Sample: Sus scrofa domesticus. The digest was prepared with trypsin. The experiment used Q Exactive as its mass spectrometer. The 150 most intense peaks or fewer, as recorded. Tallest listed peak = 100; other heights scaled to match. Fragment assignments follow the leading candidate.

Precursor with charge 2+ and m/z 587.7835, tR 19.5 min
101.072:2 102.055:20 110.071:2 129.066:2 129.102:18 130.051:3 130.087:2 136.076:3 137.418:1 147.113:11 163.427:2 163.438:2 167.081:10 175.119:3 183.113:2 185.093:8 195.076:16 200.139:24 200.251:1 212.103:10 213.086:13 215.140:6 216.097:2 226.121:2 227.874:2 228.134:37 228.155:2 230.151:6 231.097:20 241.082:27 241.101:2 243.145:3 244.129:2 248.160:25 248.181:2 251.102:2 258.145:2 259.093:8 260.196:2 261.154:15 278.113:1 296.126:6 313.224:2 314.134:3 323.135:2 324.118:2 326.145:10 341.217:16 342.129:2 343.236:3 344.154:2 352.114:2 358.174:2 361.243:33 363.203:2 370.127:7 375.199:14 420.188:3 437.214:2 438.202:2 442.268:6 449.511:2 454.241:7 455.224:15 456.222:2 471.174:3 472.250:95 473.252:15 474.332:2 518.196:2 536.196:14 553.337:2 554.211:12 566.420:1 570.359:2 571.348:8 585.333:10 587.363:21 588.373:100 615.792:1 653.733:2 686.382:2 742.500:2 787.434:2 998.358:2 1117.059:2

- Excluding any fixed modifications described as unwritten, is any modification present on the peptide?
  No, nothing to report.

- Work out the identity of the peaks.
  147.11 is y1 +K, 261.15 is y2 +N, 375.20 is y3 +N, 472.25 is y4 +P, 585.33 is y5 +I, 686.38 is y6 +T, 787.43 is y7 +T, 259.09 is b2 +EE, 129.10 is y1-H2O, 130.09 is y1-NH3, 243.15 is y2-H2O, 244.13 is y2-NH3, 358.17 is y3-NH3, 454.24 is y4-H2O, 455.22 is y4-NH3, 241.08 is b2-H2O, 370.13 is b3-H2O, 471.17 is b4-H2O, 102.06 is a1, 231.10 is a2, 212.10 is int PN, 215.14 is int TI, 326.15 is int PNN, 473.25 is y4 isotope

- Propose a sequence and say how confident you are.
  EEETTIPNNK (99%)

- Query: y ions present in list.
  y1, y2, y3, y4, y5, y6 and y7.

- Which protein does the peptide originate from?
  L-lactate dehydrogenase B chain (LDHB, P00336), residues 14 to 23 (other genes whose proteins hold it: 6).